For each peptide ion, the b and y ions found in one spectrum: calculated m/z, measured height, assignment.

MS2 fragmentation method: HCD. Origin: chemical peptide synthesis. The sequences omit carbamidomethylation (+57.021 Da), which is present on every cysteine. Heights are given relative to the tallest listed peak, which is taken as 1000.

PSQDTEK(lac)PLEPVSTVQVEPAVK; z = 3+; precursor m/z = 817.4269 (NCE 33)
147.113: 181 [y1]
185.092: 34 [b2]
385.724: 106 [y7(2+)]
414.271: 378 [y4]
543.314: 96 [y5]
627.359: 133 [y12(2+)]
642.382: 85 [y6]
770.441: 430 [y7]
869.509: 114 [y8]
970.557: 109 [y9]
1057.589: 223 [y10]
1069.565: 104 [y19(2+)]
1156.657: 59 [y11]
1253.710: 1000 [y12]
1382.753: 43 [y13]

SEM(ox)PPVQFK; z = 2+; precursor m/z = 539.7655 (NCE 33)
147.113: 89 [y1]
217.082: 301 [b2]
294.181: 80 [y2]
309.684: 24 [y5(2+)]
358.211: 66 [y6(2+)]
364.117: 96 [b3]
422.240: 133 [y3]
431.728: 61 [y7(2+)]
521.308: 25 [y4]
618.361: 227 [y5]
715.414: 1000 [y6]
862.449: 77 [y7]

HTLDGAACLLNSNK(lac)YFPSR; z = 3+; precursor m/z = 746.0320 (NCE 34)
175.119: 328 [y1]
239.114: 153 [b2]
262.151: 49 [y2]
298.145: 47 [b6(2+)]
333.664: 136 [b7(2+)]
352.198: 27 [b3]
359.204: 1000 [y3]
435.229: 30 [y6(2+)]
467.225: 104 [b4]
506.272: 462 [y4]
524.246: 70 [b5]
595.283: 349 [b6]
666.321: 414 [b7]
669.336: 536 [y5]
869.452: 208 [y6]
983.495: 232 [y7]
1070.526: 386 [y8]
1184.569: 775 [y9]
1297.654: 227 [y10]
1410.738: 61 [y11]

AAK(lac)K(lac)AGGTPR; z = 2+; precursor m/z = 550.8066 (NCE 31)
143.081: 344 [b2]
175.119: 1000 [y1]
272.172: 374 [y2]
343.198: 931 [b3]
373.219: 60 [y3]
379.711: 16 [y7(2+)]
430.241: 184 [y4]
463.751: 37 [b9(2+)]
479.769: 194 [y8(2+)]
487.262: 788 [y5]
515.288: 7 [y9(2+)]
558.299: 996 [y6]
614.351: 6 [b5]
671.372: 4 [b6]
728.394: 31 [b7]
758.416: 490 [y7]
829.441: 3 [b8]
958.532: 34 [y8]
1029.569: 13 [y9]

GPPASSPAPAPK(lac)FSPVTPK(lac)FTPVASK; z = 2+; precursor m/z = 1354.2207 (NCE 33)
147.113: 113 [y1]
155.081: 264 [b2]
234.145: 195 [y2]
252.134: 165 [b3]
305.182: 348 [y3]
323.171: 301 [b4]
410.203: 172 [b5]
497.235: 220 [b6]
501.303: 1000 [y5]
602.351: 273 [y6]
665.325: 246 [b8]
749.419: 119 [y7]
833.415: 320 [b10]
938.017: 186 [y16(2+)]
1046.588: 731 [y9]
1106.107: 128 [y20(2+)]
1130.584: 80 [b12]
1147.636: 308 [y10]
1277.652: 83 [b13]
1343.757: 438 [y12]
1364.684: 83 [b14]
1430.789: 213 [y13]
1661.853: 118 [b17]
1875.026: 294 [y16]

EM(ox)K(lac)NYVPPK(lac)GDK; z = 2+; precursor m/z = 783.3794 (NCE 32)
147.113: 179 [y1]
262.140: 7 [y2]
277.085: 43 [b2]
319.161: 55 [y3]
357.195: 11 [y6(2+)]
427.192: 4 [b6(2+)]
477.201: 20 [b3]
519.277: 17 [y4]
591.244: 26 [b4]
616.330: 100 [y5]
652.813: 17 [b10(2+)]
713.383: 1000 [y6]
754.308: 35 [b5]
812.451: 100 [y7]
975.515: 75 [y8]
1089.557: 56 [y9]
1289.674: 47 [y10]
1419.646: 7 [b11]

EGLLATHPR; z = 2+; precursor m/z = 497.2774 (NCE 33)
175.119: 141 [y1]
187.071: 264 [b2]
255.643: 41 [y4(2+)]
272.172: 304 [y2]
291.161: 68 [y5(2+)]
300.155: 195 [b3]
347.703: 82 [y6(2+)]
404.245: 17 [y7(2+)]
409.231: 144 [y3]
413.239: 11 [b4]
432.756: 22 [y8(2+)]
484.277: 6 [b5]
510.278: 480 [y4]
581.315: 1000 [y5]
694.399: 549 [y6]
722.383: 9 [b7]
807.484: 46 [y7]
864.505: 39 [y8]

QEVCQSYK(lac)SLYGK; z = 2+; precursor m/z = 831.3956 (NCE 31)
147.113: 281 [y1]
204.134: 1000 [y2]
258.108: 865 [b2]
357.177: 497 [b3]
367.198: 908 [y3]
465.750: 11 [y7(2+)]
480.282: 271 [y4]
567.314: 690 [y5]
573.295: 14 [y9(2+)]
591.758: 3 [b9(2+)]
729.832: 1 [b11(2+)]
767.430: 366 [y6]
930.493: 276 [y7]
1017.525: 633 [y8]
1145.584: 292 [y9]
1305.614: 1 [y10]
1404.683: 1 [y11]

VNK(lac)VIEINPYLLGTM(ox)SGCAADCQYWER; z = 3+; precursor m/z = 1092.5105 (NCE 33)
175.119: 1000 [y1]
214.119: 98 [b2]
304.162: 196 [y2]
414.235: 972 [b3]
490.241: 278 [y3]
513.303: 302 [b4]
626.387: 126 [b5]
653.304: 183 [y4]
708.277: 68 [y11(2+)]
755.430: 134 [b6]
781.363: 176 [y5]
868.514: 125 [b7]
982.557: 102 [b8]